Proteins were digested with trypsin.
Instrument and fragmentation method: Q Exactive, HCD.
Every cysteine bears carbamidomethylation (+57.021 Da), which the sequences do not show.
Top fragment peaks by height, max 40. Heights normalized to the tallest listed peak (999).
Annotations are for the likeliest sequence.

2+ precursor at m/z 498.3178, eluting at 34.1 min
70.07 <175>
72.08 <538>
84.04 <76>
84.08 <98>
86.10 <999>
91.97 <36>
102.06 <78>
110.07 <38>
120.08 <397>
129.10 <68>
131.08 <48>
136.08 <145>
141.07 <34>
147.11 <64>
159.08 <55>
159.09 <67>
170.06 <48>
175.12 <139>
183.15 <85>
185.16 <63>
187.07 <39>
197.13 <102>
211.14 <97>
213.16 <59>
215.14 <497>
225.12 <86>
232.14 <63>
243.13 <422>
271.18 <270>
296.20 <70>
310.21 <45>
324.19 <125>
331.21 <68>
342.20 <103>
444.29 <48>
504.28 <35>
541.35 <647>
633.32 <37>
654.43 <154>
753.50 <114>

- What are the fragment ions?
  y1 175.12, y2 232.14, y3 331.21, y4 444.29, y5 541.35, y5++ 271.18, y6 654.43, y7 753.50, b2 243.13, b3 342.20, b2-H2O 225.12, b3-H2O 324.19, a1 102.06, a2 215.14, int(LP-CO) 183.15, int(LV-CO) 185.16, int(LP) 211.14, int(LV) 213.16, int(VLP) 310.21, Imm-P 70.07, Imm-V 72.08, Imm-E-H2O 84.04, Imm-L/I 86.10

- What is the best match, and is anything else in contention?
  ELVLPLVGR
Confidence: high

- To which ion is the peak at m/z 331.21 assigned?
  The signal at m/z 331.21 corresponds to y3, namely the last 3 residues (VGR), charge 1+.

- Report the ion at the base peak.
  At m/z 86.10 the ion is Imm-L/I, which denotes the immonium ion of leucine or isoleucine.